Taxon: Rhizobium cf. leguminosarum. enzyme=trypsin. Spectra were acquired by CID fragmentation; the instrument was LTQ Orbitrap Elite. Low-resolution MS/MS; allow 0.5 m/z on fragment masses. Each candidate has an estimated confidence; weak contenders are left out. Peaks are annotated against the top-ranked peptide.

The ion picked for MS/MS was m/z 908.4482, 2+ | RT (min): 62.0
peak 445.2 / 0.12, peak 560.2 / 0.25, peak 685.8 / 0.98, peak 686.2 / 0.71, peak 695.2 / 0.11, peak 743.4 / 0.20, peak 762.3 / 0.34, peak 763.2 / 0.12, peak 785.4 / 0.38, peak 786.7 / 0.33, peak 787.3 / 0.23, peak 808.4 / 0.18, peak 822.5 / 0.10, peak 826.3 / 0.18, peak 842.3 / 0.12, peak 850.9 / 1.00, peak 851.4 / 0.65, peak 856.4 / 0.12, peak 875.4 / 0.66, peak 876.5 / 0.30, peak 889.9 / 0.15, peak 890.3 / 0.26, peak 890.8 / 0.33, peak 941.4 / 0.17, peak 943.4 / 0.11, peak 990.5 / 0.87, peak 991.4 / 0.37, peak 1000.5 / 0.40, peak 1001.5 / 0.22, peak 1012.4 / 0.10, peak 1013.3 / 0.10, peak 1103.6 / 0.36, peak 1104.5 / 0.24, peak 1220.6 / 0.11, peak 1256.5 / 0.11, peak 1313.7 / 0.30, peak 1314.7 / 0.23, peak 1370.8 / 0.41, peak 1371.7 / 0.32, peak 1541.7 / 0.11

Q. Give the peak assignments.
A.
445.2	y4
560.2	y5
762.3	y7
875.4	y8
990.5	y9
1103.6	y10
1313.7	y12
1370.8	y13
685.8	y13^2
743.4	y14^2
786.7	y15^2
822.5	y16^2
850.9	y17^2
826.3	b9
941.4	b10
1256.5	b13
1541.7	b16
695.2	b8-H2O
808.4	b9-H2O
763.2	y7+i
876.5	y8+i
991.4	y9+i
1104.5	y10+i
1314.7	y12+i
1371.7	y13+i

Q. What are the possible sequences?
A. DGASDGPLLDLSDDAVKK
Posterior probability: 99%
Also possible: -

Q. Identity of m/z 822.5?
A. Ion: y16^2. m/z: 822.5. Corresponds to the last 16 residues (ASDGPLLDLSDDAVKK), charge 2+.

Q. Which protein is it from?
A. RNA polymerase sigma factor RpoD (rpoD, A0A154IPM5, Rhizobium leguminosarum), residues 16 to 33; it is shared, with other genes numbering 1.

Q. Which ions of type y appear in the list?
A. y4, y5, y7, y8, y9, y10, y12, y13, y14, y15, y16 and y17.